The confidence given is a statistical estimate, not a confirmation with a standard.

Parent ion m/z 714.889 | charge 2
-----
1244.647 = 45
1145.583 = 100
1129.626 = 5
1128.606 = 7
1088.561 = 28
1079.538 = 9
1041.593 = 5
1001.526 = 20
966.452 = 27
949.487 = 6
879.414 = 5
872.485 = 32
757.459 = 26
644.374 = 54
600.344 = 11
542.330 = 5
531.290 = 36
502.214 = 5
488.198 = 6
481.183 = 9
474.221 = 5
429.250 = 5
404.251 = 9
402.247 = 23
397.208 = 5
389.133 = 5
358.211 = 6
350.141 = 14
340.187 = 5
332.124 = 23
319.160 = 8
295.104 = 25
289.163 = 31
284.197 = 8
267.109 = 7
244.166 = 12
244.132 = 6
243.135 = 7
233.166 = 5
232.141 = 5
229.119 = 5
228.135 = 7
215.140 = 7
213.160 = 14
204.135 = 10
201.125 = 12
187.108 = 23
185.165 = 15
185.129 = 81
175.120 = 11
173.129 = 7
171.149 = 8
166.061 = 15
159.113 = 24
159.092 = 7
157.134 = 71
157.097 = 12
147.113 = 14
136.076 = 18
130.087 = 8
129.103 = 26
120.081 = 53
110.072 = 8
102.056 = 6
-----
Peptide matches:
* AIVGSEDIIEIGGR (near certain, 99%)
Mods: none | Elemental formula: C61H105N17O22 | Theoretical neutral mass: 1427.7620 Da | Intensity explained: 62% | Backbone bonds with an ion: 12 of 13 | From protein: Septin-type G domain-containing protein (SMACR_06002, A0A8S8ZEW2) | Residues: 224-237 | Order not shown by the fragments: A1-I2
Ions assigned: 102.056 is imm. E, 129.103 is int. VG-CO, 157.097 is int. VG, 157.134 is a2, 175.120 is y1, 185.129 is b2, 185.165 is int. IV-CO, 201.125 is int. DI-CO, 213.160 is int. IV, 215.140 is int. IE-CO, 228.135 is int. IGG, 229.119 is int. DI, 232.141 is y2, 243.135 is int. IE, 244.132 is int. VGS, 284.197 is b3, 289.163 is y3, 389.133 is int. GSED, 402.247 is y4, 531.290 is y5, 644.374 is y6, 757.459 is y7, 872.485 is y8, 1001.526 is y9, 1088.561 is y10, 1145.583 is y11, 1244.647 is y12

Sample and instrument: Sample organism: Sordaria macrospora. Cleaved with trypsin. The data come from Q Exactive HF. Fragment peaks have been charge-reduced to 1+ wherever their charge could be determined.